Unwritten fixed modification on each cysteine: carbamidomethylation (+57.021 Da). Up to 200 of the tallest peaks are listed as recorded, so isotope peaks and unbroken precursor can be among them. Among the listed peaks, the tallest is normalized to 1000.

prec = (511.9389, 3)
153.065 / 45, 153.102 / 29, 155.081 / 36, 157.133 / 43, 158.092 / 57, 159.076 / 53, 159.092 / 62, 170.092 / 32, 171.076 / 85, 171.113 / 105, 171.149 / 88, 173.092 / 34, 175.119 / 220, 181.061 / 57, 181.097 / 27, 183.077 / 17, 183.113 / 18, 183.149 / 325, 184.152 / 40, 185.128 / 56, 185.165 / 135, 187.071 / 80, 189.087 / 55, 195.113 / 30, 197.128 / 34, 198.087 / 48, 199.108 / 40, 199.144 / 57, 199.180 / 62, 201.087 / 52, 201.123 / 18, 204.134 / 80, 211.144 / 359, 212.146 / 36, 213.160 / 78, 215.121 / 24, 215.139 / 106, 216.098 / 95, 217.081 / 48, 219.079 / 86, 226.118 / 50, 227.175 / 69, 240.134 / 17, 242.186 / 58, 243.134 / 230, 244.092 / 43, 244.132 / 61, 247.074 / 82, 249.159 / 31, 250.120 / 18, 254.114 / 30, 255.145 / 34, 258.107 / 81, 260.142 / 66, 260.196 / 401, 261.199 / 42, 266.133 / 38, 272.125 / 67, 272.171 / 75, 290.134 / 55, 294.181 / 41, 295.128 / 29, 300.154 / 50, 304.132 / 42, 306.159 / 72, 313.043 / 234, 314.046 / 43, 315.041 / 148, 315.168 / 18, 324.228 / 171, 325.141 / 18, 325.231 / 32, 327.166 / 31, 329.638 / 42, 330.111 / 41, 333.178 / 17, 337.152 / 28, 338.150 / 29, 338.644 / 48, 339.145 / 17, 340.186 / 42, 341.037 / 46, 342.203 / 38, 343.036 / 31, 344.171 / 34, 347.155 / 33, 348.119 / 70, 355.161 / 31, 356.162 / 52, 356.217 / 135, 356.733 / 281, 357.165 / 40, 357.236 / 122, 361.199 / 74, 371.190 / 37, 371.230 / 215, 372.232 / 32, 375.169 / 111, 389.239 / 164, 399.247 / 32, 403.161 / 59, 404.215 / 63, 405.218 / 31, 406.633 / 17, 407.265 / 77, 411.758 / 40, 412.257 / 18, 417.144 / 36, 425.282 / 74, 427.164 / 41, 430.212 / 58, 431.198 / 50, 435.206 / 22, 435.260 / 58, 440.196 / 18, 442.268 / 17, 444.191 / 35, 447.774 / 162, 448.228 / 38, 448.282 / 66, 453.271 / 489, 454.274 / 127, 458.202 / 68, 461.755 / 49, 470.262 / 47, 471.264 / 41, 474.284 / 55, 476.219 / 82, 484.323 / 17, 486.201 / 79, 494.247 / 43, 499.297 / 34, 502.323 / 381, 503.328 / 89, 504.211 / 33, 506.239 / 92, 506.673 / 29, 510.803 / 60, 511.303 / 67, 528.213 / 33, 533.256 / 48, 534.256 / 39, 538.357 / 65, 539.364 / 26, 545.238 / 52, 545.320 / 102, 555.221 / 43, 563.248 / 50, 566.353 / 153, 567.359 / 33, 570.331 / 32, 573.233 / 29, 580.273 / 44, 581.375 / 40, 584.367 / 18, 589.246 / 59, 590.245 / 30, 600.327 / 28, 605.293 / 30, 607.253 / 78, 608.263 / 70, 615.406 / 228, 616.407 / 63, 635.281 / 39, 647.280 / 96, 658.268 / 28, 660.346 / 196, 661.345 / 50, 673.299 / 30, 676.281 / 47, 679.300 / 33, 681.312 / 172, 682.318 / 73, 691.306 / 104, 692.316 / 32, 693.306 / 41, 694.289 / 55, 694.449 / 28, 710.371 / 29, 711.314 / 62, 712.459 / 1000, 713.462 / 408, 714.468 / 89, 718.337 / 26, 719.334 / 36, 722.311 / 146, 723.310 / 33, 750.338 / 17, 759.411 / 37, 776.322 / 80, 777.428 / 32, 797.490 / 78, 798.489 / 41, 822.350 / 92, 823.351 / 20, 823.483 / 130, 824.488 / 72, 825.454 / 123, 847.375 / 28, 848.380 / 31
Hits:
#1 MKDMTSQPLLELK [99%]
PTMs: none | Calculated monoisotopic mass: 1532.7942 Da | Mass error: +0.4 ppm | Order not fixed by the main ion series: M1-K2, M4-T5, L12-K13
Peaks accounted for:
260.196  y2
389.239  y3
502.323  y4
615.406  y5
712.459  y6
356.733  y6++
260.142  b2
375.169  b3
607.253  b5
304.132  b5++
694.289  b6
822.350  b7
242.186  y2-H2O
371.230  y3-H2O
694.449  y6-H2O
823.483  y7-NH3
411.758  y7-H2O++
589.246  b5-H2O
295.128  b5-H2O++
676.281  b6-H2O
338.644  b6-H2O++
403.161  b7-NH3++
324.228  internal-PLL
330.111  internal-DMT-H2O
348.119  internal-DMT
356.217  internal-LLE
453.271  internal-PLLE
476.219  internal-KDMT
566.353  internal-PLLEL
261.199  y2 M+1
325.231  internal-PLL M+1
339.145  b6-H2O++ M+1
357.236  y6++ M+1
372.232  y3-H2O M+1
412.257  y7-H2O++ M+1
454.274  internal-PLLE M+1
503.328  y4 M+1
567.359  internal-PLLEL M+1
590.245  b5-H2O M+1
616.407  y5 M+1
713.462  y6 M+1
714.468  y6 M+2
823.351  b7 M+1
824.488  y7-NH3 M+1

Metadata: The study covers Alteromonas macleodii and Ruegeria pomeroyi DSS-3. Digested with trypsin. Measurements were performed with Orbitrap Fusion as the instrument.